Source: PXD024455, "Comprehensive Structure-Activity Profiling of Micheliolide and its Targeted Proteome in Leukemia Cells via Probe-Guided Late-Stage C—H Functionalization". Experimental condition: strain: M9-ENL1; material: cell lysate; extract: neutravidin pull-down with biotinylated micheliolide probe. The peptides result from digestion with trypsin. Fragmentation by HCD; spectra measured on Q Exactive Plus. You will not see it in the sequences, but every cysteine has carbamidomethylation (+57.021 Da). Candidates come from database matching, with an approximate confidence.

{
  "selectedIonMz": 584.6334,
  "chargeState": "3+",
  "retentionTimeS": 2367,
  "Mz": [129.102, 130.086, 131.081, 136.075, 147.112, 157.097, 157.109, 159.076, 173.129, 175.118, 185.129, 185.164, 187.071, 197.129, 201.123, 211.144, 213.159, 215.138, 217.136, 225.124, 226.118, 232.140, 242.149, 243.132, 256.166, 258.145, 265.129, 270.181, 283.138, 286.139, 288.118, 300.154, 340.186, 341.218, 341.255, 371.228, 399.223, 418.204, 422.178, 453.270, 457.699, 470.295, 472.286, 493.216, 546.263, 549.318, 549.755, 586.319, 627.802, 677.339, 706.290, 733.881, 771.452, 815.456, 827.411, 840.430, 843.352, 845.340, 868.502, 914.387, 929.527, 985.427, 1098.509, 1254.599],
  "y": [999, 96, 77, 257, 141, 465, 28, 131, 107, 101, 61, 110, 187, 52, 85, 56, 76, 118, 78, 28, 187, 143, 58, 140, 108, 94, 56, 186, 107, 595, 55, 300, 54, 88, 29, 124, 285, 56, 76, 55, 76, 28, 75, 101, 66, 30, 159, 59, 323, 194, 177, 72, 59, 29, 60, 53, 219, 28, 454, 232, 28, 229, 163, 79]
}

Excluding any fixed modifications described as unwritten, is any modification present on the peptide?
No reportable modification.

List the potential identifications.
VGELVGVLAAHCQGEGR, 99%

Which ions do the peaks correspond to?
129.102 a2, 157.097 b2, 157.109 y1-18, 159.076 int. GE-28, 175.118 y1, 185.129 int. LA, 185.164 int. LV-28, 187.071 int. GE, 213.159 int. LV, 215.138 int. EL-28, 225.124 int. EL-18, 232.140 y2, 243.132 int. EL, 256.166 int. VGV, 258.145 a3, 270.181 int. LVG, 286.139 b3, 300.154 int. GEL, 341.218 int. GVLA, 371.228 a4, 399.223 b4, 418.204 y4, 422.178 y7^2+, 457.699 y8^2+, 493.216 y9^2+, 546.263 y5, 549.755 y10^2+, 627.802 y12^2+, 677.339 y13^2+, 706.290 y6, 733.881 y14^2+, 843.352 y7, 914.387 y8, 985.427 y9, 1098.509 y10, 1254.599 y12

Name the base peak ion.
It is a2 at m/z 129.102: the first 2 residues (VG), charge 1+, minus CO.

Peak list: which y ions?
y1, y2, y4, y5, y6, y7, y8, y9, y10, y12, y13 and y14.

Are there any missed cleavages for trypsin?
No, none.